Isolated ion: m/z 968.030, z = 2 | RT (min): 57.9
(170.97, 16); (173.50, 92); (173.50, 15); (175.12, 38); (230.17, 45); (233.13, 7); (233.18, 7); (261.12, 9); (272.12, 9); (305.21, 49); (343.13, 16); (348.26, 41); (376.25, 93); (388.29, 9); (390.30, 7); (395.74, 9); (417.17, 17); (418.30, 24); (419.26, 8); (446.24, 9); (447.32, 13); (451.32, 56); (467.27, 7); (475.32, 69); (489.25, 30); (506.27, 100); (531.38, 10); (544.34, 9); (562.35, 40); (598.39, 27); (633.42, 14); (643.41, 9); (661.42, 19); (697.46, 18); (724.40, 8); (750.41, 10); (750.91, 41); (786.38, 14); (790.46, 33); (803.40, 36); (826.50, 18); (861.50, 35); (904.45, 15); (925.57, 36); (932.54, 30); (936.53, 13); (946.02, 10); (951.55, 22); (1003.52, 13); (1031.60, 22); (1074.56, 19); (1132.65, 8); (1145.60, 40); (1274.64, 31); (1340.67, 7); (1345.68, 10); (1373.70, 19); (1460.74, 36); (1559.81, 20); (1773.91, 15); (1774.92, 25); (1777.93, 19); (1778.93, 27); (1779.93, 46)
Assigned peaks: 175.12: y1 | 506.27: y4 | 803.40: y7 | 904.45: y8 | 1003.52: y9 | 1074.56: y10 | 1145.60: y11 | 1274.64: y12 | 1373.70: y13 | 1460.74: y14 | 1559.81: y15 | 376.25: b1 | 475.32: b2 | 562.35: b3 | 661.42: b4 | 790.46: b5 | 861.50: b6 | 932.54: b7 | 1031.60: b8 | 1132.65: b9 | 489.25: y4-17 | 786.38: y7-17 | 544.34: b3-18 | 643.41: b4-18 | 348.26: a1 | 447.32: a2 | 633.42: a4 | 233.13: internal-PY-28 | 261.12: internal-PY | 272.12: internal-EAA | 305.21: intact tag
ID: [TMTpro]-AVSVEAAVTPAEPYAR
Est. probability: 99%
Formula: C80[13C]7H140N20[15N]2O27 | Calculated mass: 1934.0434 Da | Cleavages seen: 11 of 15 | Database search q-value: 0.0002 | Measured neutral mass: 1934.045 Da | Stretches of unproven order: P10-E12, P13-A15

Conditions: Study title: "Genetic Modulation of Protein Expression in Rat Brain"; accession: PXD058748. Sampled organism(s): Rattus norvegicus. Sample conditions: material: whole brain. The proteins underwent trypsin digestion. Recorded with HCD fragmentation (instrument: Orbitrap Fusion).